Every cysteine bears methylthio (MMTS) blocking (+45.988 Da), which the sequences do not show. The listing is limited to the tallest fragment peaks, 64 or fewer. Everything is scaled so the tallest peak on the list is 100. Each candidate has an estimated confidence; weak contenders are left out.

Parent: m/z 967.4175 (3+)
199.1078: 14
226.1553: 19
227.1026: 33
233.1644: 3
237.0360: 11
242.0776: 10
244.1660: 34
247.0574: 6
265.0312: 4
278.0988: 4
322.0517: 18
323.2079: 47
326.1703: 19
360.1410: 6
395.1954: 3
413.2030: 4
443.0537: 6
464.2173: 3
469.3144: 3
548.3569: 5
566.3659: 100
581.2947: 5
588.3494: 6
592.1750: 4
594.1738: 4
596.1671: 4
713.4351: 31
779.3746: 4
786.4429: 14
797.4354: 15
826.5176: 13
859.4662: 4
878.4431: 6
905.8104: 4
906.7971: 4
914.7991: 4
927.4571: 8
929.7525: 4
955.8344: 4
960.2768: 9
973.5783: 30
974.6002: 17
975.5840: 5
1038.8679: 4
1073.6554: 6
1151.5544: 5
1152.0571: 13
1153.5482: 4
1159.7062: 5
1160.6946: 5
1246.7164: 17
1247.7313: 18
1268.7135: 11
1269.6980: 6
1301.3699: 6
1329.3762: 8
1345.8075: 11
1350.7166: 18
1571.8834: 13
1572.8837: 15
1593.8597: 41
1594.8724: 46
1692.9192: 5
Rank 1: DCGCKPCICTVPEVSSVFIFPPKPK + a sodium ion in place of a proton (+21.982 Da) (site open)
Estimated confidence: 0.90
Fragment matches: {"226.1553": "y_2-18", "237.0360": "a_2", "244.1660": "y_2", "247.0574": "int(PC)", "265.0312": "b_2", "278.0988": "int(CK)", "322.0517": "b_3", "323.2079": "int(PPK)", "360.1410": "int(PCI)", "469.3144": "y_4", "566.3659": "y_5", "713.4351": "y_6", "797.4354": "y_14^2", "826.5176": "y_7", "905.8104": "b_16-18^2", "914.7991": "b_16^2", "955.8344": "b_17-17^2", "973.5783": "y_8", "1151.5544": "y_20^2", "1152.0571": "y_20^2 iso1", "1246.7164": "y_11", "1345.8075": "y_12", "1593.8597": "y_14", "1594.8724": "y_14 iso1", "1692.9192": "y_15"}

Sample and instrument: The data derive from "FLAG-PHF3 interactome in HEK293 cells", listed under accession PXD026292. Taxon: Homo sapiens. Sample conditions: strain: HEK293T; material: cells (anti-FLAG immunoprecipitate); treatment: empty vector control; time: 48 h after transfection; extract: glycine eluate, trypsin digest. Proteins were cut into peptides with trypsin. Which instrument and fragmentation? Q Exactive and HCD.